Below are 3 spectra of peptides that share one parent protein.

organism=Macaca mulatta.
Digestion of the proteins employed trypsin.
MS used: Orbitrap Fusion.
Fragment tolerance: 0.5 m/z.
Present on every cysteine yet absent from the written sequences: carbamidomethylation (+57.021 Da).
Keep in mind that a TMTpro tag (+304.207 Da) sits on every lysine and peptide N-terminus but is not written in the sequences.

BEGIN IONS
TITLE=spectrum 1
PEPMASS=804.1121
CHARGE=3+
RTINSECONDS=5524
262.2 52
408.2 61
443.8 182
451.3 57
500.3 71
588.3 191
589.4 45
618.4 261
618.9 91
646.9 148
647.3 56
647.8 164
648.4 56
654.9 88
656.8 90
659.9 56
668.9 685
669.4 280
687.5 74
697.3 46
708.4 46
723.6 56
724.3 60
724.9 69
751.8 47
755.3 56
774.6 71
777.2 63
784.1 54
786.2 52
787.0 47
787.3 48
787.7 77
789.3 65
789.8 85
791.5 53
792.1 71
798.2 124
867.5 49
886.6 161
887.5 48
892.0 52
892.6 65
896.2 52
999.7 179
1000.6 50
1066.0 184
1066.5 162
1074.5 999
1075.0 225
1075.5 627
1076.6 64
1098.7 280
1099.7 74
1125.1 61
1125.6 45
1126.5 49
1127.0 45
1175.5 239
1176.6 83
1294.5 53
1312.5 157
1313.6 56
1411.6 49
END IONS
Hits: {"IAVVQAIVHTPGGWAAASDSR": "99%"}
What each peak is:
mz,ion
262.2,y2
1074.5,y11
1175.5,y12
1312.5,y13
656.8,y13(2+)
1411.6,y14
687.5,b4
886.6,b6
443.8,b6(2+)
999.7,b7
1098.7,b8
618.4,b9(2+)
668.9,b10(2+)
774.6,b13(2+)
867.5,b14(2+)
1075.0,b19(2+)
647.8,y13-18(2+)
697.3,y14-18(2+)
659.9,b10-18(2+)
708.4,b11-18(2+)
1066.0,b19-18(2+)
588.3,b3 or y12(2+)
887.5,b6 13C
1000.6,b7 13C
1099.7,b8 13C
1176.6,y12 13C
1313.6,y13 13C

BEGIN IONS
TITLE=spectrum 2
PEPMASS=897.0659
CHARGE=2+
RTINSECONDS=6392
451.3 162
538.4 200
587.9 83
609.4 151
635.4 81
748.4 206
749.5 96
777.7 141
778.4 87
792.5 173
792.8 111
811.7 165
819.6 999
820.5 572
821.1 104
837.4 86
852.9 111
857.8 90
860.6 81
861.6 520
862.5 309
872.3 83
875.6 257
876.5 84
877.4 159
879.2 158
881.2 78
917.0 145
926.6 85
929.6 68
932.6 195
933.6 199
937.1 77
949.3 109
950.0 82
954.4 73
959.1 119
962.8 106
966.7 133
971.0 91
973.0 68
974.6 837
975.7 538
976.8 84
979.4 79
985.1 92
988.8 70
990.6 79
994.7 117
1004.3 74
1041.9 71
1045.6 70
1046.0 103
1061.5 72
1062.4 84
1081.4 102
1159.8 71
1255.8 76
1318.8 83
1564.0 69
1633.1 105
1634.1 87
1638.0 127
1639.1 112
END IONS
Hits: {"GLCLLLPLASK": "99%"}
What each peak is:
mz,ion
451.3,y1
538.4,y2
609.4,y3
819.6,y5
932.6,y6
1045.6,y7
1318.8,y9
635.4,b3
748.4,b4
861.6,b5
974.6,b6
1255.8,b9
749.5,b4 13C
820.5,y5 13C
862.5,b5 13C
975.7,b6 13C

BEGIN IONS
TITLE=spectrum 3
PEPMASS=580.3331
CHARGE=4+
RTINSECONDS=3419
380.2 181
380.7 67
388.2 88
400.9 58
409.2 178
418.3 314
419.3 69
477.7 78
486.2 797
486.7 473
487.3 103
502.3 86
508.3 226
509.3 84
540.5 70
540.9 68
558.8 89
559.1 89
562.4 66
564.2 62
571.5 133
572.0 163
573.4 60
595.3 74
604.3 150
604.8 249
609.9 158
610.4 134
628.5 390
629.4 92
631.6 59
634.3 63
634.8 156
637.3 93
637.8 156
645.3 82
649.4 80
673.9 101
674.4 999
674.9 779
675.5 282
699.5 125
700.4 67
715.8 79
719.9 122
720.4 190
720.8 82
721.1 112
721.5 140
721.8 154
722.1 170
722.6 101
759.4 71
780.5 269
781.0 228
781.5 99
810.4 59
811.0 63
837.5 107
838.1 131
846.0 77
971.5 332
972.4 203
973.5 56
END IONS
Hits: {"LPLASKEPDNHVYAR": "99%"}
What each peak is:
mz,ion
409.2,y3
508.3,y4
645.3,y5
759.4,y6
380.2,y6(2+)
971.5,y8
486.2,y8(2+)
810.4,y11(2+)
846.0,y12(2+)
418.3,b1
628.5,b3
699.5,b4
609.9,b6(2+)
674.4,b7(2+)
780.5,b9(2+)
419.3,b1 13C
509.3,y4 13C
629.4,b3 13C
700.4,b4 13C
972.4,y8 13C

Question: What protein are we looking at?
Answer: Glutathione hydrolase (LOC700936, A0A5F7ZVA7).

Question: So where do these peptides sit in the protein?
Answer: GLCLLLPLASK (16-26), LPLASKEPDNHVYAR (21-35), IAVVQAIVHTPGGWAAASDSR (536-556).

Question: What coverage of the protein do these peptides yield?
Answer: 7% of the protein: 41 of 564 residues.